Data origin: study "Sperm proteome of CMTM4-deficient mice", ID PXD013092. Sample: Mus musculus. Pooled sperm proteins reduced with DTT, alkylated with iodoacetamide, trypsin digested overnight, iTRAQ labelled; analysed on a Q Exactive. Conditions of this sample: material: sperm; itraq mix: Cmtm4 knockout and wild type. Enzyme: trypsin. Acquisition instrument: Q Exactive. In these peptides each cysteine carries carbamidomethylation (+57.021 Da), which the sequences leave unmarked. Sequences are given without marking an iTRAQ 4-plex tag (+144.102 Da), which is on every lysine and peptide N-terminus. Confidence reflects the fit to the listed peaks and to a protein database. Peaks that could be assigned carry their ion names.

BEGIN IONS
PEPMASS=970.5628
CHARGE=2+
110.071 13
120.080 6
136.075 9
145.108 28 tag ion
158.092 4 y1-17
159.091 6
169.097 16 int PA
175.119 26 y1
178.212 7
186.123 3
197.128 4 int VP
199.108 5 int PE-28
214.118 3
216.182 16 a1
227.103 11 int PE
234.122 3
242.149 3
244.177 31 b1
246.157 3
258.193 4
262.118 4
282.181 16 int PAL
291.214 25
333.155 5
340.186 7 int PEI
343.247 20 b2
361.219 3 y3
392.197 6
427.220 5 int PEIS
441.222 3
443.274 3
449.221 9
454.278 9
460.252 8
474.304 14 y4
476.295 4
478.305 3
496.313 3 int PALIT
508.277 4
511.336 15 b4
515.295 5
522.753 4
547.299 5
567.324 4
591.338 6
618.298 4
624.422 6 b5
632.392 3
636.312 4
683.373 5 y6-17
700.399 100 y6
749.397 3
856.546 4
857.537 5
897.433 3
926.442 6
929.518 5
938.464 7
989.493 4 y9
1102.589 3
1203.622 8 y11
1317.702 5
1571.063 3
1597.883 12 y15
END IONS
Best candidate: VVPALITLSSDPEISVR 0.99
Elemental formula: C84[13C]3H150N21[15N]O27; Theoretical neutral mass: 1939.1112 Da; Error: -0.1 ppm; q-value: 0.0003; Protein match: RAB11-binding protein RELCH (Relch, Q148V7); Precursor neutral mass: 1939.111 Da